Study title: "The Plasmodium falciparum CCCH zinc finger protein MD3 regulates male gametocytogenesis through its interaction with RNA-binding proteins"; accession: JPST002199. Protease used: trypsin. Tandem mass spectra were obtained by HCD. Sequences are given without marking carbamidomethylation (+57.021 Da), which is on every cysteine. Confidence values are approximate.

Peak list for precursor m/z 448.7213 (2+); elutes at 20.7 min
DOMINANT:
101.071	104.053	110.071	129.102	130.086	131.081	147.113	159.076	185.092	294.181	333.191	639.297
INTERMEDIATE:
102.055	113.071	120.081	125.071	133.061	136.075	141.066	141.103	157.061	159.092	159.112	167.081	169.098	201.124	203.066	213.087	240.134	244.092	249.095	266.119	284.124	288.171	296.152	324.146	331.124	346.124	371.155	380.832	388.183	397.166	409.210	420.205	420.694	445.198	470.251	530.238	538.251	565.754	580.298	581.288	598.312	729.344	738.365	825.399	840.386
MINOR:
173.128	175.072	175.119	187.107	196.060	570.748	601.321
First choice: ASVTEDFK (confidence 99%)
Modifications: none
Explained intensity: 38%
Cleavages seen: 7 of 7
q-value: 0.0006
Neutral mass: 895.428 Da
Peaks accounted for: 102.06 = immonium E, 120.08 = immonium F, 129.10 = y1-H2O, 130.09 = y1-NH3, 131.08 = a2, 141.07 = b2-H2O, 147.11 = y1, 159.08 = b2, 240.13 = b3-H2O, 294.18 = y2, 346.12 = int. TED, 409.21 = y3, 538.25 = y4, 639.30 = y5, 738.37 = y6, 825.40 = y7